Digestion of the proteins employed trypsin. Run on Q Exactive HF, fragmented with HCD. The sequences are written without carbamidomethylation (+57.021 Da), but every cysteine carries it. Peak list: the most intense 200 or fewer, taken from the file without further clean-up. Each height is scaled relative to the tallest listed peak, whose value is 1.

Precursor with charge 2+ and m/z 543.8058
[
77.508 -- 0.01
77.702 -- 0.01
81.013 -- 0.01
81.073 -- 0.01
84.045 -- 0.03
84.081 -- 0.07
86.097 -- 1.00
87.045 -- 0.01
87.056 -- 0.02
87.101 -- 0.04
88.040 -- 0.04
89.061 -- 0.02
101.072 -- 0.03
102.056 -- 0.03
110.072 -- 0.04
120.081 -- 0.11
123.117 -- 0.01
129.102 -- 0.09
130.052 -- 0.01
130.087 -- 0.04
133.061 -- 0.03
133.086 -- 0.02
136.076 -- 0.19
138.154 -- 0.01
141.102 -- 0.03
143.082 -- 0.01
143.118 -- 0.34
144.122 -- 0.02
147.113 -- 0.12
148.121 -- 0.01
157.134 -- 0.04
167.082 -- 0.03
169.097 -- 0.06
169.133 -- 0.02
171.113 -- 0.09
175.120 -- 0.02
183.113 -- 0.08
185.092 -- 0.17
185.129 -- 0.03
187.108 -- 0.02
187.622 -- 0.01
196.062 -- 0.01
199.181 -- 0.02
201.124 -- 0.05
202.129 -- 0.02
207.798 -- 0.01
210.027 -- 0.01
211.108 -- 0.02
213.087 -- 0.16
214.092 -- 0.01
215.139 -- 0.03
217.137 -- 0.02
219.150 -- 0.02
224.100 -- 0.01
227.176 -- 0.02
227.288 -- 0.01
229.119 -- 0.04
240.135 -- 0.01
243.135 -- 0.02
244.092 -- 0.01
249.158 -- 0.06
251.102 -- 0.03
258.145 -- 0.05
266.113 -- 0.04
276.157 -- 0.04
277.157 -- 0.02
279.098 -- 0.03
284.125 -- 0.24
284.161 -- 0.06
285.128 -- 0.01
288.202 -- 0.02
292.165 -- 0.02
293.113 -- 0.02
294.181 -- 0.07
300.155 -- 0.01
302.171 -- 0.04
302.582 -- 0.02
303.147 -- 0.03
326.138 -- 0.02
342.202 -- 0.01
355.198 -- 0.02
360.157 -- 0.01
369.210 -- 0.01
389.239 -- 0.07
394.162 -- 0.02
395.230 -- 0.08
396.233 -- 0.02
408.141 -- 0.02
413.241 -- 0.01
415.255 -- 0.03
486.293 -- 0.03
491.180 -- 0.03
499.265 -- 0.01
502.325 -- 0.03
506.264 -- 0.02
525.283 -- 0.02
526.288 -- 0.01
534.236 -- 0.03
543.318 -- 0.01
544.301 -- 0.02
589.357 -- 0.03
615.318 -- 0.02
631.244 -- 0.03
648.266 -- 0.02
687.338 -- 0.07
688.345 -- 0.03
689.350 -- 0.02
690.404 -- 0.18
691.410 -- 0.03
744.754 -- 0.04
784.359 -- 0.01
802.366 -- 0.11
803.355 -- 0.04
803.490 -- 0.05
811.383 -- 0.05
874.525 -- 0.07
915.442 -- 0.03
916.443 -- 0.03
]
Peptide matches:
1. DPAITSILEK - 0.99
Formula: C48H83N11O17
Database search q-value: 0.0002
Residues the ladder does not order: none
Peak labels: 147.113 = y1; 276.157 = y2; 389.239 = y3; 502.325 = y4; 589.357 = y5; 690.404 = y6; 803.490 = y7; 874.525 = y8; 486.293 = y9^2; 213.087 = b2; 284.125 = b3; 129.102 = y1-H2O; 130.087 = y1-NH3; 258.145 = y2-H2O; 266.113 = b3-H2O; 88.040 = a1; 185.092 = a2; 141.102 = int(PA-CO); 157.134 = int(AI-CO); 169.097 = int(PA); 183.113 = int(SI-H2O); 185.129 = int(AI); 199.181 = int(IL-CO); 201.124 = int(SI); 215.139 = int(IT); 227.176 = int(IL); 243.135 = int(LE); 284.161 = int(ITS-H2O); 302.171 = int(ITS); 415.255 = int(ITSI); 84.045 = E-H2O immonium; 84.081 = K-NH3 immonium; 86.097 = L/I immonium; 102.056 = E immonium; 87.101 = L/I immonium iso1; 202.129 = int(SI) iso1; 214.092 = b2 iso1; 277.157 = y2 iso1; 285.128 = b3 iso1; 691.410 = y6 iso1